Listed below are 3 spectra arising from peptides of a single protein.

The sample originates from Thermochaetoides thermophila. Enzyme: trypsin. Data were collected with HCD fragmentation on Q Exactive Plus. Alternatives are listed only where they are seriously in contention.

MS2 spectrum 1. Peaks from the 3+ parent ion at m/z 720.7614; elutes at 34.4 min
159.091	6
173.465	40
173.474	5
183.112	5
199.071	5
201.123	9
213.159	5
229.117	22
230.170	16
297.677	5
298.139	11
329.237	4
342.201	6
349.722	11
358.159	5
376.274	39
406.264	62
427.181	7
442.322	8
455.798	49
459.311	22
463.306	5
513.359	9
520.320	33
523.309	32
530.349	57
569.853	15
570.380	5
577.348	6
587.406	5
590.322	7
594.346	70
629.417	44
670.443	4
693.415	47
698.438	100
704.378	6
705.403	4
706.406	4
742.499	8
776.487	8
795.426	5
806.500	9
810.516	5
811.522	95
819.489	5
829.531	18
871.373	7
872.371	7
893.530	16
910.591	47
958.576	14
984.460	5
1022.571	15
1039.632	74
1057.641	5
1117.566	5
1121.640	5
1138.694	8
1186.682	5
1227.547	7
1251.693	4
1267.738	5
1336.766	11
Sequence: [TMT6plex]-VIAGQLVEVESLVAM[Oxidation]K[TMT6plex], 99%
Peak annotations: b5 (698.44), b6 (811.52), b8 (1039.63), y3 (594.35), y3-64 (530.35), y4 (693.42), b7 (910.59), y4-64 (629.42), y1 (376.27), y2 (523.31), y2-64 (459.31), internal VE (229.12), y6-64 (829.53), y6 (893.53), whole tag (230.17), y7 (1022.57), y7-64 (958.58), b11-18 (1336.77), internal SL (201.12), b3 (513.36), y5 (806.50), b2 (442.32), b9 (1138.69), y5-64 (742.50), internal LVE (342.20), internal SL-18 (183.11), internal EVE (358.16), y8 (1121.64), b4 (570.38), y8-64 (1057.64), internal LV (213.16), y3(2+) (297.68), b10 (1267.74), y9-64 (1186.68), a5 (670.44), b1 (329.24)

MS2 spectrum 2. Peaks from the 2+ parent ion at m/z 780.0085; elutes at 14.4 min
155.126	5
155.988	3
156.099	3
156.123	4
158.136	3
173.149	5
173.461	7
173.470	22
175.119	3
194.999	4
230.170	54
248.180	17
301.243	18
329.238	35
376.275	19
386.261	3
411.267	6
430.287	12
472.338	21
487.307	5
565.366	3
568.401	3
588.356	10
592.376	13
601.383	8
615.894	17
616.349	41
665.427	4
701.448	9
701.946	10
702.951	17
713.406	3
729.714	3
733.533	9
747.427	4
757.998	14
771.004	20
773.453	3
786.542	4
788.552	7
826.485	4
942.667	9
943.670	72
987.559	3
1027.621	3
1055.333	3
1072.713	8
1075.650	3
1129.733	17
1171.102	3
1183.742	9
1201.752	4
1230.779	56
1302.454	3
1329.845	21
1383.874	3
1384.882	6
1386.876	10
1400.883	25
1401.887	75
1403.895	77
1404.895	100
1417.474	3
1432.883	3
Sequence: [TMT6plex]-VTGEPLK[TMT6plex]K[TMT6plex], 99%
Peak annotations: y4 (943.67), y7 (1230.78), whole tag (230.17), b4 (616.35), b1 (329.24), y4(2+) (472.34), prec-18(2+) (771.00), y1 (376.28), a1 (301.24), y6 (1129.73), y7(2+) (615.89), b7(2+) (592.38), b2 (430.29), a4 (588.36), b7 (1183.74), y2 (733.53), y5 (1072.71), b3 (487.31), b6 (826.49), y6(2+) (565.37), b5 (713.41), internal PLK[TMT6plex] (568.40)

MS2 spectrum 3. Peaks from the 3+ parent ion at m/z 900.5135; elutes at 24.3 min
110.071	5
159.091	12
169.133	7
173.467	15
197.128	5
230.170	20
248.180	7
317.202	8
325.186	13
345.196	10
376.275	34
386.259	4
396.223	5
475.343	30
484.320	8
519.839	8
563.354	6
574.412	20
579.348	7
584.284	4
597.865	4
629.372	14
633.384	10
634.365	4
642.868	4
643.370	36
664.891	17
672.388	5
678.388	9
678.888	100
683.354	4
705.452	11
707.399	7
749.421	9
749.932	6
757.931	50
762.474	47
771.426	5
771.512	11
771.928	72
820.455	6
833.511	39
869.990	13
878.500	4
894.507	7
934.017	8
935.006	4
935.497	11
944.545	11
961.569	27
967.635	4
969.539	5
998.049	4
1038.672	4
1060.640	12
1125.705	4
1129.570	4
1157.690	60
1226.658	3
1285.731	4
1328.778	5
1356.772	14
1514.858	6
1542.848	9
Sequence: [TMT6plex]-SPK[TMT6plex]PVASC[Carbamidomethyl]AWPVQAGMVVK[TMT6plex], 99%
Peak annotations: b9(2+) (678.89), b10(2+) (771.93), y9 (1157.69), y5 (762.47), y6 (833.51), b8(2+) (643.37), y1 (376.28), y2 (475.34), y7 (961.57), whole tag (230.17), y3 (574.41), b9 (1356.77), b12(2+) (869.99), internal PVQ (325.19), y8 (1060.64), immonium W (159.09), y7-17 (944.55), y4 (705.45), b3 (771.51), b10 (1542.85), b1 (317.20), b6(2+) (519.84), b13(2+) (934.02), b5(2+) (484.32), internal PV-28 (169.13), prec-18(3+) (894.51), y9(2+) (579.35), b11(2+) (820.46), a10 (1514.86), b7(2+) (563.35), internal PV (197.13), internal PVQA (396.22), a9 (1328.78), y10(2+) (672.39), b14(2+) (969.54), internal PVQAGM (584.28), b8 (1285.73), b8-18(2+) (634.37), b3(2+) (386.26), b5 (967.64), b15(2+) (998.05), b6 (1038.67), b7 (1125.71)

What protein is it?
NADH-ubiquinone oxidoreductase 78 kDa subunit, mitochondrial (CTHT_0005960, G0RYA1, Chaetomium thermophilum).

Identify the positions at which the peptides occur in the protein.
SPKPVASCAWPVQAGMVVK (95-113), VIAGQLVEVESLVAMK (353-368), VTGEPLKK (691-698).

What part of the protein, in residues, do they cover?
Sequence coverage is 6% (43 of 750 residues).